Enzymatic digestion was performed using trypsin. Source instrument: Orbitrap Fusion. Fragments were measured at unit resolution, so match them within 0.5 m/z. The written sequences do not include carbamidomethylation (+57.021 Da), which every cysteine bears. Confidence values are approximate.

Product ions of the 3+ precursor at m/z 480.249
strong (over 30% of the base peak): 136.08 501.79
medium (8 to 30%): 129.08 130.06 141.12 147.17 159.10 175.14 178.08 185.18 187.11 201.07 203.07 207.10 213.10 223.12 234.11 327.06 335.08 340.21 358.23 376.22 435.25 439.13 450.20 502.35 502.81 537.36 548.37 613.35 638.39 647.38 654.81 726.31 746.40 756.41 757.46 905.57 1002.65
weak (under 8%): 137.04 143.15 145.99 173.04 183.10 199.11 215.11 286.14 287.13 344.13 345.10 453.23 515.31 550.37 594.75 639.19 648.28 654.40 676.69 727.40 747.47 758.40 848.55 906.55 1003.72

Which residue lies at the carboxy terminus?
R = arginine.

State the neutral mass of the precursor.
The expression (m/z − 1.00728) × 3 evaluates to 1437.725 Da.

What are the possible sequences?
* YSDAPGGDKIFLR [99%]

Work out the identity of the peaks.
imm. Y at 136.08 | y9^2 at 501.79 | y12^2 at 638.39 | y9 at 1002.65 | y10^2 at 537.36 | y1 at 175.14 | y8 at 905.57 | a2 at 223.12 | y4 at 548.37 | y3 at 435.25 | y9^3 at 335.08 | y8 M+1 at 906.55 | y8^2 at 453.23 | y9 M+1 at 1003.72 | y11^2 at 594.75 | y7 at 848.55

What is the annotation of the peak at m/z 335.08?
m/z 335.08 represents y9^3, namely the last 9 residues (PGGDKIFLR), charge 3+.

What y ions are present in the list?
y1, y3, y4, y7, y8, y9, y10, y11 and y12.

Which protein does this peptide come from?
Low temperature viability protein (C24_LOCUS15236, A0A5S9XJE9), residues 27 to 39; the same sequence is also encoded elsewhere (other genes: 4).

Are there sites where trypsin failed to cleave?
1 altogether: after K9.